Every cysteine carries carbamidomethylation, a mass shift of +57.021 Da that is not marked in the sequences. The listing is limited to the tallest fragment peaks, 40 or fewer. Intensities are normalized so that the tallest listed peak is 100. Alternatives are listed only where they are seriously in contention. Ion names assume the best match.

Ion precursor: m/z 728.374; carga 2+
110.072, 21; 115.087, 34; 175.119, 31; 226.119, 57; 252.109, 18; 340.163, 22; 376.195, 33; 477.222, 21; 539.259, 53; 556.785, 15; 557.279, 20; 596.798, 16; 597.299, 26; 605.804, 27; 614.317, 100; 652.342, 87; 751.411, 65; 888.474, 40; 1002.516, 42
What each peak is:
* 110.07 = H immonium
* 175.12 = y1
* 226.12 = int. PQ
* 252.11 = int. NH
* 340.16 = int. PQN
* 376.20 = y3
* 477.22 = int. PQNH
* 539.26 = y4
* 556.79 = y9-H2O^2
* 557.28 = y9-NH3^2
* 605.80 = y10-NH3^2
* 614.32 = y10^2
* 652.34 = y5
* 751.41 = y6
* 888.47 = y7
* 1002.52 = y8
Rank 1: LDPQNHVLYSNR
Probability correct: 0.99
Mods: none
Molecular formula: C63H98N20O20
Theoretical neutral mass: 1454.7266 Da
Protein: Stress-induced-phosphoprotein 1 (STIP1, F7E1X2)
Location: 33-44
Protein's organism: Equus caballus

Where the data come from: Species: Equus caballus. Conditions of this sample: material: synovial fluid; extract: ProteoMiner depleted. The sample was digested using trypsin. The peptides were measured on Q Exactive.